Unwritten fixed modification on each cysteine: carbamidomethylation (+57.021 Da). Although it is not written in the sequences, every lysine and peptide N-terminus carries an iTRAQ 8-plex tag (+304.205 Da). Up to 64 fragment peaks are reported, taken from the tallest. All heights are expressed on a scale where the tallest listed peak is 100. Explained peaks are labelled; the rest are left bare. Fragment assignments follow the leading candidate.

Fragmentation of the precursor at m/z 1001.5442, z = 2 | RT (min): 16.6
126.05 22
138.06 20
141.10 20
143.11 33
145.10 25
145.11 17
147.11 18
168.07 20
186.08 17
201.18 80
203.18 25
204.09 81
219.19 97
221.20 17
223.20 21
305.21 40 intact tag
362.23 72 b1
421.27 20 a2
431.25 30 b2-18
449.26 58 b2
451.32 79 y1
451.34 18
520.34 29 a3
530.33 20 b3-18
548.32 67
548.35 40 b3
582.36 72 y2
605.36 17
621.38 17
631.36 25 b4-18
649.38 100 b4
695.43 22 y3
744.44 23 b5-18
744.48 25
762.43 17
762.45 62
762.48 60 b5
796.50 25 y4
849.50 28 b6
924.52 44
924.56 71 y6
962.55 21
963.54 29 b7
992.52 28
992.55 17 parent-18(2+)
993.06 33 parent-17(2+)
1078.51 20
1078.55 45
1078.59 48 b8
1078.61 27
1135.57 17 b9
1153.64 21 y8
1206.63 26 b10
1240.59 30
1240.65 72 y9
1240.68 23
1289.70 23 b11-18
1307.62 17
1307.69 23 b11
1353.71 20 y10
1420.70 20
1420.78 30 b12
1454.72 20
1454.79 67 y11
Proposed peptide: GSVTISNDGATIMK
Confidence in the match: 99%
Modifications: only the fixed ones; Elemental formula: C71[13C]14H148N22[15N]2O28S; Mass error: -14.4 ppm; Intensity explained: 55%; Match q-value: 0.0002; Neutral mass: 2001.074 Da; Residues the ladder does not order: none

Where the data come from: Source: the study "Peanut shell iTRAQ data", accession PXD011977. The sample analysed here came from Arachis hypogaea. Protein digestion was performed with trypsin. The mass spectrometer used for acquisition was TripleTOF 5600.